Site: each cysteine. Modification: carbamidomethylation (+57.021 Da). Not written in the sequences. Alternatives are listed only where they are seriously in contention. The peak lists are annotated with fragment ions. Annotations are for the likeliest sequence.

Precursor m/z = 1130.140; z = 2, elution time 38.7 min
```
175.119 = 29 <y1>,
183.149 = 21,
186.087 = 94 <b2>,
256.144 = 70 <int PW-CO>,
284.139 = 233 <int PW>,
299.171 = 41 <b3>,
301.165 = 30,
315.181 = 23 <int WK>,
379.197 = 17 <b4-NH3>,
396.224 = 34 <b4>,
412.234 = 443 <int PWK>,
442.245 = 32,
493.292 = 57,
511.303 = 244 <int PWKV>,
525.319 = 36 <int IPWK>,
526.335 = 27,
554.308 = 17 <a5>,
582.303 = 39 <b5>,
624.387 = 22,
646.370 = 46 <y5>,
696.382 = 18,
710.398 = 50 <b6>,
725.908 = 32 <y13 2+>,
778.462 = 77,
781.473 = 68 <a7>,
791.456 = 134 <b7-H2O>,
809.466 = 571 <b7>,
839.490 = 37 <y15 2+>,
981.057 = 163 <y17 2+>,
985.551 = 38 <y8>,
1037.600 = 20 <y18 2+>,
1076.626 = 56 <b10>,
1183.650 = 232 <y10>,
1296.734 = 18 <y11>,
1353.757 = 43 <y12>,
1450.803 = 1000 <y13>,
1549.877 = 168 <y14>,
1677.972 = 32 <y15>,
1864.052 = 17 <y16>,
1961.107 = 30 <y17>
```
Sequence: ANIPWKVPGLPTPIENMILR (firm, 99%)
Formula: C105H171N27O26S; Calculated monoisotopic mass: 2258.2609 Da; Matched intensity: 93%; Bonds covered: 12 of 19; Organism: Homo sapiens; Observed mass: 2258.265 Da; Residues whose order the peaks leave open: A1-N2, P11-T12, P13-E15, N16-L19

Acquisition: The origin of the sample is Homo sapiens. Recorded for this sample: strain: HEK293T; material: cells; treatment: MAGED2 wild type bait; genotype: MAGED2 wild type. The protease here was trypsin. Fragmentation | HCD.